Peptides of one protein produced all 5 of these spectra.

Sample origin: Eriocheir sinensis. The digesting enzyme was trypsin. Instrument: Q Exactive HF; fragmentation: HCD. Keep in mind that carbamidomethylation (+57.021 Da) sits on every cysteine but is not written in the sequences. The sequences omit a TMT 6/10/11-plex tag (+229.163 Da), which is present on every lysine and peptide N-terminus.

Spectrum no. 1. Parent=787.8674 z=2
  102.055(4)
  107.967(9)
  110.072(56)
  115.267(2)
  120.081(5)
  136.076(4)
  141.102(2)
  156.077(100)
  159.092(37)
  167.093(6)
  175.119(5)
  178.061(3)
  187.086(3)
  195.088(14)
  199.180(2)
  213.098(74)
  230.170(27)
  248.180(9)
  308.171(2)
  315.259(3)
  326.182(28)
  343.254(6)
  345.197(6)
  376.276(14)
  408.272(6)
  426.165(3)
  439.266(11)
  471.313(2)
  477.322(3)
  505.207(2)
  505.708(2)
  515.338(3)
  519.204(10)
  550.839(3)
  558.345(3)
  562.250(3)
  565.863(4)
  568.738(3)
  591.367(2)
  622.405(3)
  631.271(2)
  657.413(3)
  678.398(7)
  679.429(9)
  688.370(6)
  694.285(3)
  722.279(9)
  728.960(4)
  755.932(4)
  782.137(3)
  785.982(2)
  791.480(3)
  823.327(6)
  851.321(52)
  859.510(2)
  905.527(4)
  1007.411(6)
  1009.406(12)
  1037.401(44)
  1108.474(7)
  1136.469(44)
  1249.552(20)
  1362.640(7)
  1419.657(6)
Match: DCGCEWVILGH
Posterior probability: 99%
Peak labels: y1 = 156.08; y2 = 213.10; immonium H = 110.07; b5 = 851.32; b7 = 1136.47; b6 = 1037.40; immonium W = 159.09; y3 = 326.18; tag ion = 230.17; b8 = 1249.55; y2-18 = 195.09; a6 = 1009.41; y4 = 439.27; b4 = 722.28; b9 = 1362.64; a7 = 1108.47; a5 = 823.33; b1 = 345.20; b10 = 1419.66; immonium E = 102.06; b3 = 562.25; a4 = 694.29; y3-18 = 308.17

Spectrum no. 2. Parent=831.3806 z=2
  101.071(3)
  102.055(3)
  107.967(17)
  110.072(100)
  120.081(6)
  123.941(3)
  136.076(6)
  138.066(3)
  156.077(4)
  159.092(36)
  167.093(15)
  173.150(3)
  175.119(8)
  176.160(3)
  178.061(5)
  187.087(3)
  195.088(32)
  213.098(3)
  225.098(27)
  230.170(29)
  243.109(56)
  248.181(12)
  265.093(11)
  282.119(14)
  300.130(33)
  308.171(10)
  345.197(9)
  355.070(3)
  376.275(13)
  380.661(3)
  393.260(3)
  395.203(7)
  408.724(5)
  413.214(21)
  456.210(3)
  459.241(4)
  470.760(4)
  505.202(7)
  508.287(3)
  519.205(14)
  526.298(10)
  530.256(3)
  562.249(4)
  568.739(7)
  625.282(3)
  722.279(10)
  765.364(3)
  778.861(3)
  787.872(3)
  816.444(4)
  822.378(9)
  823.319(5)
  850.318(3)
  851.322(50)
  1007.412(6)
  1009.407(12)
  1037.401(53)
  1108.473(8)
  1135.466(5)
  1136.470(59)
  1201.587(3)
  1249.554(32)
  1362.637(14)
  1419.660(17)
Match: DCGCEWVILGHS
Posterior probability: 99%
Peak labels: immonium H = 110.07; b7 = 1136.47; y2 = 243.11; b6 = 1037.40; b5 = 851.32; immonium W = 159.09; y3 = 300.13; internal-GH = 195.09; b8 = 1249.55; tag ion = 230.17; y2-18 = 225.10; y4 = 413.21; b10 = 1419.66; internal-GH-28 = 167.09; y3-18 = 282.12; b9 = 1362.64; a6 = 1009.41; y5 = 526.30; internal-LGH = 308.17; b4 = 722.28; prec-18(2+) = 822.38; b1 = 345.20; a7 = 1108.47; y4-18 = 395.20; b3 = 562.25; immonium E = 102.06; y5-18 = 508.29; b11(2+) = 778.86

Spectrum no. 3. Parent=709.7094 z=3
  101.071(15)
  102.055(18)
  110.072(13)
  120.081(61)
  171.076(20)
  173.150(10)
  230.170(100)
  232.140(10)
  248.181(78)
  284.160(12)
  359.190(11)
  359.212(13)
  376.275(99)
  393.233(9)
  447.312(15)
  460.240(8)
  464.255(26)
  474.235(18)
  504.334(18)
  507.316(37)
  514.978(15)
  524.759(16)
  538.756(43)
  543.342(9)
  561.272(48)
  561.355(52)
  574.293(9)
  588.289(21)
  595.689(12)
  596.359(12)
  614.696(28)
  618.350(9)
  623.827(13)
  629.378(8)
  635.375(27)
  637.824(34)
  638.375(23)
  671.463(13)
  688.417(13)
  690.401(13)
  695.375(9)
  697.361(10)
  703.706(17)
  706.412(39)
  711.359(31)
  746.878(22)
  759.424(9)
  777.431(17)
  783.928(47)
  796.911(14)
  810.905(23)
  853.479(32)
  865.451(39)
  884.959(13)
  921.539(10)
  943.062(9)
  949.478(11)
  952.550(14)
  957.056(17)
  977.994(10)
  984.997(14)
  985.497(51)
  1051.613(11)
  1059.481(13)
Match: ESN(deam)RTEEVVFAQMK
Posterior probability: 98%
Peak labels: tag ion = 230.17; y1 = 376.28; immonium F = 120.08; b3 = 561.27; y11(2+) = 783.93; b7(2+) = 538.76; y4 = 706.41; y2 = 507.32; b9(2+) = 637.82; y5 = 853.48; b10(2+) = 711.36; y3 = 635.38; b12(2+) = 810.91; b11(2+) = 746.88; b8(2+) = 588.29; b6(2+) = 474.24; immonium E = 102.06; prec-18(3+) = 703.71; immonium Q = 101.07; y6 = 952.55; b1 = 359.21; y13(2+) = 884.96; b7-17 = 1059.48; y7 = 1051.61; b4(2+) = 359.19; y10-17(2+) = 697.36; y3-17 = 618.35

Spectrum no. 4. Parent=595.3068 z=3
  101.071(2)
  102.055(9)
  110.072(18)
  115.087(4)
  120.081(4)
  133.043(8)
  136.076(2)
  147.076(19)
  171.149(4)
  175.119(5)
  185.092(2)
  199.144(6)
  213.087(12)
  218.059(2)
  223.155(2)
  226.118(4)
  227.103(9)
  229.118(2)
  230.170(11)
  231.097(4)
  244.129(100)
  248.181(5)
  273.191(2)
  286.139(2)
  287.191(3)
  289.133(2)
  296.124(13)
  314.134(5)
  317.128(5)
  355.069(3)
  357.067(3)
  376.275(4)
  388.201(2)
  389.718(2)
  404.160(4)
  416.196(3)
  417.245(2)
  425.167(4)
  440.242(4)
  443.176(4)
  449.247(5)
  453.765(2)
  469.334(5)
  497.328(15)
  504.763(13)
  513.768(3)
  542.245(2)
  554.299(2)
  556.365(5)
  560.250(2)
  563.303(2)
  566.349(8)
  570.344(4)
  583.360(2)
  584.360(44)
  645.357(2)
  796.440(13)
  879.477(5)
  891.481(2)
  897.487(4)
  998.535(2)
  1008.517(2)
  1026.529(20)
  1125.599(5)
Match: GPLSPDTEVVVGCPQ
Posterior probability: 99%
Peak labels: y2 = 244.13; b4 = 584.36; b8 = 1026.53; y1 = 147.08; b3 = 497.33; internal-PDT-18 = 296.12; b6 = 796.44; internal-PD = 213.09; tag ion = 230.17; immonium E = 102.06; y2-17 = 227.10; b4-18 = 566.35; immonium C(cam) = 133.04; internal-VV = 199.14; b7-18 = 879.48; a3 = 469.33; b9 = 1125.60; internal-PDT = 314.13; internal-VGC = 317.13; a4 = 556.37; y2-18 = 226.12; b7 = 897.49; internal-PDTE = 443.18; internal-VV-28 = 171.15; internal-TE = 231.10; y3 = 404.16; b1 = 287.19; internal-VVGC = 416.20; internal-PDTEV = 542.25; internal-EV = 229.12; immonium Q = 101.07; internal-SP = 185.09; a8 = 998.54; b8-18 = 1008.52; internal-GC = 218.06; y5 = 560.25

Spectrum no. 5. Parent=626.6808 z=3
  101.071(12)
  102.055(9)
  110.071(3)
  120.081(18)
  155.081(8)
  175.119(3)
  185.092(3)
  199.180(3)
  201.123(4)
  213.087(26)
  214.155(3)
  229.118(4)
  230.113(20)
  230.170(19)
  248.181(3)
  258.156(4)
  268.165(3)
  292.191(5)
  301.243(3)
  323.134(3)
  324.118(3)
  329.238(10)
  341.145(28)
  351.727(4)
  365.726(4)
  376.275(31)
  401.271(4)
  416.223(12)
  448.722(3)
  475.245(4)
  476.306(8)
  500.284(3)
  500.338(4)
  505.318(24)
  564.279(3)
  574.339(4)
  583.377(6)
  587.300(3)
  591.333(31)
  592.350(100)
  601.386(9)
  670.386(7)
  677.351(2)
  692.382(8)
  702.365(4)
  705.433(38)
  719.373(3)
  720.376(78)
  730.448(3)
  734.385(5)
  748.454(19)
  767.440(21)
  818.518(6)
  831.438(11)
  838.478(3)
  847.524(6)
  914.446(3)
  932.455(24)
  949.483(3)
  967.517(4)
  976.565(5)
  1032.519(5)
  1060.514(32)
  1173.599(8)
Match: VFDEPDQLISEK
Posterior probability: 99%
Peak labels: y3 = 592.35; b4 = 720.38; y4 = 705.43; b7 = 1060.51; y1 = 376.28; b3 = 591.33; internal-PDQ = 341.15; internal-PD = 213.09; b6 = 932.46; y2 = 505.32; tag ion = 230.17; immonium F = 120.08; immonium Q = 101.07; b1 = 329.24; immonium E = 102.06; a4 = 692.38; b2 = 476.31; b8 = 1173.60; y5 = 818.52; a7 = 1032.52; y3-18 = 574.34; b4-18 = 702.37; internal-IS = 201.12; internal-PD-28 = 185.09; b6-18 = 914.45; a1 = 301.24

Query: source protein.
Triosephosphate isomerase (E2IQA7).

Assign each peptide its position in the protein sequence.
GPLSPDTEVVVGCPQ (31-45), DCGCEWVILGH (85-95), DCGCEWVILGHS (85-96), VFDEPDQLISEK (101-112), ESNRTEEVVFAQMK (135-148).

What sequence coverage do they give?
They cover 53 of 248 residues (21%).